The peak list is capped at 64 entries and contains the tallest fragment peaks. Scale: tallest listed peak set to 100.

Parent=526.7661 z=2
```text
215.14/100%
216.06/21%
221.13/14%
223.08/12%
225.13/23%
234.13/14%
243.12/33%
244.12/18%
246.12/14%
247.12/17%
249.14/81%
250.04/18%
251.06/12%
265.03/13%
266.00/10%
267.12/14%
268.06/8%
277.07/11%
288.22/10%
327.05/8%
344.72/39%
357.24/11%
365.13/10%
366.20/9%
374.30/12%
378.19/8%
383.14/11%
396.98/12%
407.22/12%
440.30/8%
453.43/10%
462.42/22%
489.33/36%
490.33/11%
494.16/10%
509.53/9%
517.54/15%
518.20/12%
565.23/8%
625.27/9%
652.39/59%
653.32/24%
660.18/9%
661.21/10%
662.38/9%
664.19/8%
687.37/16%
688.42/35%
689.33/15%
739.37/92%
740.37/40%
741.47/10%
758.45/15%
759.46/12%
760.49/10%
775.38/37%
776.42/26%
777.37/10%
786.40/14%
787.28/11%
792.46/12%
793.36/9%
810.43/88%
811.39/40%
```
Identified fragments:
mz,ion
246.12,y2
374.30,y3
489.33,y4
652.39,y5
327.05,y5++
739.37,y6
810.43,y7
462.42,y8++
243.12,b2
357.24,y3-NH3
225.13,b2-H2O
215.14,a2
490.33,y4 iso1
653.32,y5 iso1
740.37,y6 iso1
811.39,y7 iso1
Peptide call: ELASYDQVK
Probability correct: 99%
Formula: C46H73N11O17
Matched intensity: 46%
Bond coverage: 7 of 8
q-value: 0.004
Source protein: Mitochondrial uncoupling protein 1 (PUMP1, O81845)
Protein positions: 193-201
Measured neutral mass: 1051.518 Da
Cleavage: one end was not made by the enzyme
Residues whose order the peaks leave open: V8-K9

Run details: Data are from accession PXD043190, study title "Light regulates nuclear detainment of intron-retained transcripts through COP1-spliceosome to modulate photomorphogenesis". The material is from Arabidopsis thaliana. Proteins were digested with trypsin. Instrument and fragmentation method: Orbitrap Fusion, HCD. Fragment m/z values are accurate only to about 0.5.